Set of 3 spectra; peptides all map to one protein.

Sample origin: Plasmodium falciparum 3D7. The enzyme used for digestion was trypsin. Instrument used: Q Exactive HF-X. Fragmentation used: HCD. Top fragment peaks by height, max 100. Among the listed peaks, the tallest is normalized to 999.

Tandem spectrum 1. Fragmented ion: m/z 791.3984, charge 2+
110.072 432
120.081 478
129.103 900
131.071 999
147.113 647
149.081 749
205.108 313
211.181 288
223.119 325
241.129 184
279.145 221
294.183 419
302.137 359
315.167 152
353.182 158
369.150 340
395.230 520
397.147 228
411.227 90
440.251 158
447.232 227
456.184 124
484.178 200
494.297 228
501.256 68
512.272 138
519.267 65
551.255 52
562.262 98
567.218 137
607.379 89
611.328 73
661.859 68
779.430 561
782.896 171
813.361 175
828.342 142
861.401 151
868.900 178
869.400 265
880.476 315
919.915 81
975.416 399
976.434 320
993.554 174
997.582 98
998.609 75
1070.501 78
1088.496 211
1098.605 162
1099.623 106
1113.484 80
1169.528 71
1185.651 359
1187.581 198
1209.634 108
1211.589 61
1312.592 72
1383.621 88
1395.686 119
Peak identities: 147.113 y1 +K | 294.183 y2 +F | 395.230 y3 +T | 494.297 y4 +V | 607.379 y5 +I | 997.582 y9 | 1098.605 y10 +T | 1185.651 y11 +S | 661.859 y12^2+ +H | 397.147 b4 | 484.178 b5 +S | 828.342 b9 | 975.416 b10 +F | 1088.496 b11 +I | 1187.581 b12 +V | 129.103 y1-18 | 567.218 b6-18 | 1070.501 b11-18 | 369.150 a4 | 456.184 a5 | 782.896 precursor-17^2+ | 110.072 Imm-H | 120.081 Imm-F
Matches:
  GSDHSTGSVFIVTFK - confident

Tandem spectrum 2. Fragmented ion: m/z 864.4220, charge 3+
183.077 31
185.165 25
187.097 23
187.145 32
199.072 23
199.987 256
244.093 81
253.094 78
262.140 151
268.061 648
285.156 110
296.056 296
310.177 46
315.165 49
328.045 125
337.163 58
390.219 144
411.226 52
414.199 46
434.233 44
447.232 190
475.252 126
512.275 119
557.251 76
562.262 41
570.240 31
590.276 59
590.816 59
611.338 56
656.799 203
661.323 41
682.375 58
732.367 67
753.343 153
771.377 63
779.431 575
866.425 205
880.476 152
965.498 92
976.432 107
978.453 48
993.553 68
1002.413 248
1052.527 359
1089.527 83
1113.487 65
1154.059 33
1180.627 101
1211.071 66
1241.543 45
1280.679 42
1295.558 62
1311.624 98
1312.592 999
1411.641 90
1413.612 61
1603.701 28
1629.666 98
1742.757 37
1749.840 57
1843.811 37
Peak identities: 262.140 y2 +DK | 475.252 y4 +NV | 590.276 y5 +D | 753.343 y6 +Y | 866.425 y7 +L | 965.498 y8 +V | 1052.527 y9 +S | 1180.627 y10 +K | 590.816 y10^2+ | 1749.840 y15 | 1089.527 y19^2+ | 1154.059 y20^2+ +E | 1211.071 y21^2+ +N | 285.156 b3 +AVN | 414.199 b4 +E | 656.799 b12^2+ | 1411.641 b13 +V | 1295.558 b12-17 | 315.165 internal GEK | 570.240 internal PDEEV
Matches:
  AVNENGEKPDEEVKSVLYDNVDK - confident

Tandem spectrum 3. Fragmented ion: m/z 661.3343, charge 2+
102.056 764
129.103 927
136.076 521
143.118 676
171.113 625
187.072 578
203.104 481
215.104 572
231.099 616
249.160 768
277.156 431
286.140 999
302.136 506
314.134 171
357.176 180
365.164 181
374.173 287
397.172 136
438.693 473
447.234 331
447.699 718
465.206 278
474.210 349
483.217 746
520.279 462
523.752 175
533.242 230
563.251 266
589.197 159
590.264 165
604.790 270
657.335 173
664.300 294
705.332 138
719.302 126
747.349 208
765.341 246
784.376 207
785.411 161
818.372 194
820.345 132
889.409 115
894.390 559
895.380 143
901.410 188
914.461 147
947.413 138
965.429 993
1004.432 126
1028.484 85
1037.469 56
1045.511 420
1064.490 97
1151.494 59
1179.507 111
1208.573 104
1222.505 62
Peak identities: 520.279 y4 | 657.335 y5 +H | 1045.511 y8 +MEK | 1208.573 y9 +Y | 604.790 y9^2+ | 277.156 b2 +IY | 1028.484 b8 | 129.103 y1-18 | 784.376 b6-18 | 249.160 a2 | 102.056 Imm-E | 136.076 Imm-Y
Matches:
  IYMEKHPEFK - confident

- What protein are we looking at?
  DNA/RNA-binding protein ALBA4 (ALBA4, A0A5K1K8Y8).

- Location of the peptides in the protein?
  IYMEKHPEFK (100-109), AVNENGEKPDEEVKSVLYDNVDK (185-207), GSDHSTGSVFIVTFK (226-240).

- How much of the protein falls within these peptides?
  In residues: 48 of 372, or 13%.